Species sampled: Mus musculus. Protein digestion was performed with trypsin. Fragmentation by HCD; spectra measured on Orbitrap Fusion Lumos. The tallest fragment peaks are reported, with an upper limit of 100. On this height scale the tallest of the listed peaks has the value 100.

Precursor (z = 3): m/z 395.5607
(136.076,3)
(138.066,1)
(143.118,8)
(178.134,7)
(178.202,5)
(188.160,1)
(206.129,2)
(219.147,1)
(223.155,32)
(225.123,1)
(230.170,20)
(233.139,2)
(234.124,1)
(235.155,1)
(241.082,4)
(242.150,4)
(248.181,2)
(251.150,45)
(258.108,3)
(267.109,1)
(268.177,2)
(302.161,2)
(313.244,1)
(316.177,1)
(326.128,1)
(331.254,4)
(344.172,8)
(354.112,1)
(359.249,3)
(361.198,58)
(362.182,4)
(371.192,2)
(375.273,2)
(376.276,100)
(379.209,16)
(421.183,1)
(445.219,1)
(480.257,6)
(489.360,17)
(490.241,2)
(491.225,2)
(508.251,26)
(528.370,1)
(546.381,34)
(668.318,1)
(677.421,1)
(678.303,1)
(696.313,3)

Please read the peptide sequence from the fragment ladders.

Precursor m/z 395.5607, charge 3+, neutral mass 1183.660 Da.

y ladder (C-terminus first), start = water + proton (19.018):
y1 376.276: +357.258 = K(+229.16)
y2 489.360: +113.084 = L/I
y3 546.381: +57.021 = G
y4 677.421: +131.040 = M
Last y ion to MH+: 507.25 = residues left unassigned

b-ion ladder, read starting at the N-terminus, from a single proton (1.007):
b2 251.150: +250.143 = perhaps H + L/I (order unknown)
b3 379.209: +128.059 = Q
b4 508.251: +129.042 = E
b6 696.313: +188.062 = perhaps G + M, or S + T (order unknown)
Taking water and the last b ion from MH+ leaves 470.34 = perhaps K(+229.16) + L/I (order unknown)

These singly charged ions give only part of the sequence: {250.143}QEMGLK[+229.1629]. Any L could be I.

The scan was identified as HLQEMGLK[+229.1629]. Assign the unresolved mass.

250.143: HL, 250.143 by calculation
Whole peptide: calculated 1183.659 Da, measured 1183.660.

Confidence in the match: 99%
Ions assigned: 376.276 (y1); 489.360 (y2); 546.381 (y3); 677.421 (y4); 251.150 (b2); 379.209 (b3); 508.251 (b4); 696.313 (b6); 359.249 (y1-NH3); 528.370 (y3-H2O); 233.139 (b2-H2O); 361.198 (b3-H2O); 362.182 (b3-NH3); 490.241 (b4-H2O); 491.225 (b4-NH3); 678.303 (b6-H2O); 223.155 (a2); 480.257 (a4); 668.318 (a6); 242.150 (internal LQ); 258.108 (internal QE); 371.192 (internal LQE); 230.170 (cleaved tag)